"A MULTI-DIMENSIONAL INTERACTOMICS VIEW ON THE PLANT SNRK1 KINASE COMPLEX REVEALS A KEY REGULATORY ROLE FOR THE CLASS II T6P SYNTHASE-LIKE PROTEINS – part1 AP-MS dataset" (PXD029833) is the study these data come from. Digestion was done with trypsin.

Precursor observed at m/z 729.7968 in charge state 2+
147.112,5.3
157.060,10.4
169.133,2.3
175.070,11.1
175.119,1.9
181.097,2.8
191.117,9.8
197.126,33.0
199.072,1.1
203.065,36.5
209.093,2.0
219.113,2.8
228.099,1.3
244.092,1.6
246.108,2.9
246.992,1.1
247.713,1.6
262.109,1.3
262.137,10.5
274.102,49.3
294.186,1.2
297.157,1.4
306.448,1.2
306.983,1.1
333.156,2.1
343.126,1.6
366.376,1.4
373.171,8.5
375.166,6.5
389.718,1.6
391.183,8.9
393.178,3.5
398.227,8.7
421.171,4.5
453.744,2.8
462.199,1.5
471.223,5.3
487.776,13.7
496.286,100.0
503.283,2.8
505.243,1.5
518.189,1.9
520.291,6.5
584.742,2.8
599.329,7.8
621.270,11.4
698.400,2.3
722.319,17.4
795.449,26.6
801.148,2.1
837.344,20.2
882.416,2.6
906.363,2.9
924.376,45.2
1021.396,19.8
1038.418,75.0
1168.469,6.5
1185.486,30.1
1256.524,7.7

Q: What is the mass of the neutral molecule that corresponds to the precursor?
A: The value is 1457.579 Da, the product of (m/z − 1.00728) and 2.

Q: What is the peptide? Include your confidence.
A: SDAFNSDTTEEDK
Chance of being right: 0.99
Lower-ranked matches: n/a

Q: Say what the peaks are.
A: 147.112 y1, 175.070 a2, 191.117 internal-AF-28, 203.065 b2, 219.113 internal-AF, 246.108 a3, 262.137 y2, 274.102 b3, 333.156 internal-AFN, 373.171 y3-18, 391.183 y3, 393.178 a4, 421.171 b4, 518.189 b5-17, 621.270 y5, 722.319 y6, 837.344 y7, 906.363 y8-18, 924.376 y8, 1021.396 y9-17, 1038.418 y9, 1168.469 y10-17, 1185.486 y10, 1256.524 y11